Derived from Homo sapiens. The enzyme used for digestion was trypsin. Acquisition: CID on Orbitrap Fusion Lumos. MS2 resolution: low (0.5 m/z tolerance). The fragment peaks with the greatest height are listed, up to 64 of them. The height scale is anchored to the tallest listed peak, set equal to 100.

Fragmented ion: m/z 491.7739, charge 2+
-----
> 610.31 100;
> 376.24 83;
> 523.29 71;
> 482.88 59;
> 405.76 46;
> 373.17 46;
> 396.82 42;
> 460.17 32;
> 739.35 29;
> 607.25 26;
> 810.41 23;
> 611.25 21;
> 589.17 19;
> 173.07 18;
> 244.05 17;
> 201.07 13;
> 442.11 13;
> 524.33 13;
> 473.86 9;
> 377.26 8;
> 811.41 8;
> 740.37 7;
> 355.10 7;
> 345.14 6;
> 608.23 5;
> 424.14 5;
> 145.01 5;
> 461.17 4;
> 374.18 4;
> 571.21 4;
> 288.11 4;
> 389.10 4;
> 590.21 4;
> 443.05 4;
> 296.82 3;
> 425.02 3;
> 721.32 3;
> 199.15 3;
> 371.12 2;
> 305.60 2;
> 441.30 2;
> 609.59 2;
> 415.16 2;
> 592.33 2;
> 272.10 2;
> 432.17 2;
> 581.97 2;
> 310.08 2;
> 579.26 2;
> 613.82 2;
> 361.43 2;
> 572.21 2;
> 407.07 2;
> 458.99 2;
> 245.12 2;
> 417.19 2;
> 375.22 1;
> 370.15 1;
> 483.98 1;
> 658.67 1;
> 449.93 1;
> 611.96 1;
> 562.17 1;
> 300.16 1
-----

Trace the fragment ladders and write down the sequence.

From precursor m/z 491.7739 and charge 2+, the neutral mass comes to 981.533 Da.

y series, read from the C-terminus, beginning at water plus a proton (19.018):
y1 376.24: +357.22 = K(+229.16)
y2 523.29: +147.05 = F
y3 610.31: +87.02 = S
y4 739.35: +129.04 = E
y5 810.41: +71.06 = A
Difference between MH+ and the last y ion: 172.13 = a gap that may be A + T, or D + G (this step gives no order)

From a start of one proton (1.007), the b ions read from the N-terminal end:
b2 173.07: +172.06 = a gap that may be A + T, or D + G (this step gives no order)
b3 244.05: +70.98 = A
b4 373.17: +129.12 = E
b5 460.17: +87.00 = S
b6 607.25: +147.08 = F
Mass difference, last b ion to MH+ minus H2O: 357.28 = K(+229.16)

Result: <gap 172.06>AESFK[+229.1629], incomplete where a mass is shown.

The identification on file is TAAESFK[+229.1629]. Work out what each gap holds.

TA weighs 172.085, for the gap of 172.06.
The whole peptide comes to 981.533 Da, against 981.533 measured.

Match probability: 99%
Fragment ions: 145.01 a2, 173.07 b2, 244.05 b3, 345.14 a4, 355.10 b4-H2O, 373.17 b4, 374.18 b4 isotope, 376.24 y1, 377.26 y1 isotope, 396.82 y5-H2O++, 405.76 y5++, 441.30 y6++, 442.11 b5-H2O, 443.05 b5-H2O isotope, 460.17 b5, 461.17 b5 isotope, 482.88 prec-H2O++, 523.29 y2, 524.33 y2 isotope, 589.17 b6-H2O, 590.21 b6-H2O isotope, 592.33 y3-H2O, 607.25 b6, 608.23 b6 isotope, 610.31 y3, 611.25 y3 isotope, 721.32 y4-H2O, 739.35 y4, 740.37 y4 isotope, 810.41 y5, 811.41 y5 isotope